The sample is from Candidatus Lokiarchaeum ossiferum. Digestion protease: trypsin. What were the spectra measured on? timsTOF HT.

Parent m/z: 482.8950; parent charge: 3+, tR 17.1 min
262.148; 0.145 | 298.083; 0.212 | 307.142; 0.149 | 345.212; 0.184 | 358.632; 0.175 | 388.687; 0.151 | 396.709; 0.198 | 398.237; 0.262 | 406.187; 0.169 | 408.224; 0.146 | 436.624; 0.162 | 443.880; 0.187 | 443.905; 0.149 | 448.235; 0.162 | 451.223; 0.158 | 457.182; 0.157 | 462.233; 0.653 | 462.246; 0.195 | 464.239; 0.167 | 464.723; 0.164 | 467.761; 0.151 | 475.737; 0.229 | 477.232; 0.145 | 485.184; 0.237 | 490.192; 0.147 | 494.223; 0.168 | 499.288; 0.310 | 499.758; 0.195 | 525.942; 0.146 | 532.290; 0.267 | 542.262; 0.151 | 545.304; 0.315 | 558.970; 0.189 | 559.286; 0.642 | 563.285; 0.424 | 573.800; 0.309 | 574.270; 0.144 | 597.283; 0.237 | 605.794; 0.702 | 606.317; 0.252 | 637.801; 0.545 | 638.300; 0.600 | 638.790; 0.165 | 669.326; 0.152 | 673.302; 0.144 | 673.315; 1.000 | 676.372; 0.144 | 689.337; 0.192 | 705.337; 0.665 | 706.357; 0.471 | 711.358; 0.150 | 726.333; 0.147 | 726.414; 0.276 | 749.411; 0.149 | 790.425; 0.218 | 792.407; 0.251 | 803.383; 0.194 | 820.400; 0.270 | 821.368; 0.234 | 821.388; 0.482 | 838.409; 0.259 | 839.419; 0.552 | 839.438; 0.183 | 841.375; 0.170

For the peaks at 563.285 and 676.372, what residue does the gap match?
gap=113.087; residue=leucine or isoleucine (L/I); residue mass=113.084

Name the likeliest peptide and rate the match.
TAM(ox)EAHNITPM(ox)AK, 99%

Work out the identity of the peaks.
398.237 y4-CH4SO
462.233 y4
464.239 y8++
467.761 y9-CH4SO++
499.288 y5-CH4SO
499.758 y9++
563.285 y5
605.794 y11-CH4SO++
637.801 y11++
638.300 y11++ isotope
673.315 y12++
676.372 y6
726.414 y7-CH4SO
820.400 b8-CH4SO